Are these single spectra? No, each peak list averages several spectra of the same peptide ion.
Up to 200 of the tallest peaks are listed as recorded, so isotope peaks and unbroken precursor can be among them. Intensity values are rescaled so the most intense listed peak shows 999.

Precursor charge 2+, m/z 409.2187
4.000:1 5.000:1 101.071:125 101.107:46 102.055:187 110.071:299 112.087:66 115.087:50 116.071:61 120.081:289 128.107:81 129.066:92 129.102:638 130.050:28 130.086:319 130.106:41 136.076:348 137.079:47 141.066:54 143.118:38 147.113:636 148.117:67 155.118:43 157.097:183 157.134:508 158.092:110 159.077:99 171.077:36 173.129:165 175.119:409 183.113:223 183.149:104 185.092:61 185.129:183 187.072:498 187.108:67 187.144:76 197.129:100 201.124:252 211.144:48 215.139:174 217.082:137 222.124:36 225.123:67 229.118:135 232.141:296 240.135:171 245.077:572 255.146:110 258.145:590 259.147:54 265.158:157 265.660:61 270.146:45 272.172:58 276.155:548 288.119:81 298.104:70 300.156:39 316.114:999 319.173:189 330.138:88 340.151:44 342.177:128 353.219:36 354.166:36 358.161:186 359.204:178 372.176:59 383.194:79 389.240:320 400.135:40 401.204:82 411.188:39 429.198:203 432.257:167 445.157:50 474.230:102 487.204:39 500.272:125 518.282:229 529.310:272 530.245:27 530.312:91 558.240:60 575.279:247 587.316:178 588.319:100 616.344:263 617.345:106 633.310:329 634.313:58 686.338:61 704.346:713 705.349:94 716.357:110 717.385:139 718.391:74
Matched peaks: y1 +K 147.113, y2 +E 276.155, y3 +L 389.240, y4 +E 518.282, y5 +D 633.310, y6 +A 704.346, b2 +IA 185.129, b3 +D 300.156, b4 +E 429.198, y1-H2O 129.102, y1-NH3 130.086, y2-H2O 258.145, y4-H2O 500.272, y6-H2O 686.338, b4-H2O 411.188, a2 157.134, a4 401.204, int. ADE-H2O 298.104, int. ADE 316.114, int. DEL-H2O 340.151, int. ELE-H2O 354.166, int. DEL 358.161, int. ELE 372.176, int. DELE 487.204, imm(K) 101.107, imm(E) 102.055, y1-H2O M+1 130.106, y1 M+1 148.117, y2-H2O M+1 259.147, y5 M+1 634.313, y6 M+1 705.349
Suggested sequence: IADELEK (confidence 0.99)
Modified residues: none
Molecular formula: C35H60N8O14
Calculated monoisotopic mass: 816.4229 Da
Share of listed intensity explained: 46%
Source protein: Transcriptional repressor MprA (mprA, P0ACR9)
Taxon: Escherichia coli

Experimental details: The sample originates from Escherichia coli. Ions fragmented via HCD.